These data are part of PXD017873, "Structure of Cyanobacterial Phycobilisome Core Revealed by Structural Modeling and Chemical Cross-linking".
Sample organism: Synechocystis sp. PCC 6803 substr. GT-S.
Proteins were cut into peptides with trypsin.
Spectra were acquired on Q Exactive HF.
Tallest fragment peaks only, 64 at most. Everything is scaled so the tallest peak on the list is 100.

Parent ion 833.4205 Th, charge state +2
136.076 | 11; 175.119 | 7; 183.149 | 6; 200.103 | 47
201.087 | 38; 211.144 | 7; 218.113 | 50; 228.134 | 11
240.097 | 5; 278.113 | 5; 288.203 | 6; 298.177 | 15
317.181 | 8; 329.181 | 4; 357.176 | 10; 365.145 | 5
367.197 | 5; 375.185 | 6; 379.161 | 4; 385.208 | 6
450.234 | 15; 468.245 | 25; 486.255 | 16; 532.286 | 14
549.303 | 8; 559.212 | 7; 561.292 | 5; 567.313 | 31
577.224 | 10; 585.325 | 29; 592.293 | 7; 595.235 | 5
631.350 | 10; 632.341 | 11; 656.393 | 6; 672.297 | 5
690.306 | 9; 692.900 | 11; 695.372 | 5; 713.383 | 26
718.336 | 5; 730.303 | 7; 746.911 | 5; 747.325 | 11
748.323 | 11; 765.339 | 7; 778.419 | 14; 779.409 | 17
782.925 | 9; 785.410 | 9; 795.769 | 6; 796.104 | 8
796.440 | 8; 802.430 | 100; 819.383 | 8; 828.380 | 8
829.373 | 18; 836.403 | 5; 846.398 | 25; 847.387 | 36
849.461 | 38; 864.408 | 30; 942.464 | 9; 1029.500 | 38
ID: ETYNSLGVPISSTVQA [probable, 90%]
Modifications: none; Molecular formula: C72H116N18O27; Monoisotopic mass: 1664.8257 Da; Error: +0.4 ppm; Cleavages seen: 6 of 15; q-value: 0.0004; Termini: one end was not made by the enzyme; Order taken from the database: E1-S5, L6-G7, P9-I10, S11-T13, Q15-A16
Fragment matches:
136.076: Imm-Y
200.103: y2-H2O
201.087: y2-NH3
218.113: y2
298.177: int PIS
317.181: y3
329.181: int TVQ
365.145: int YNS
375.185: int SSTV
379.161: int TYN
385.208: int PISS
486.255: int PISST
577.224: b5-H2O
585.325: int PISSTV
592.293: y6
595.235: b5
690.306: b6-H2O
747.325: b7-H2O
765.339: b7
785.410: y8-NH3
802.430: y8
846.398: b8-H2O
847.387: b8-NH3
864.408: b8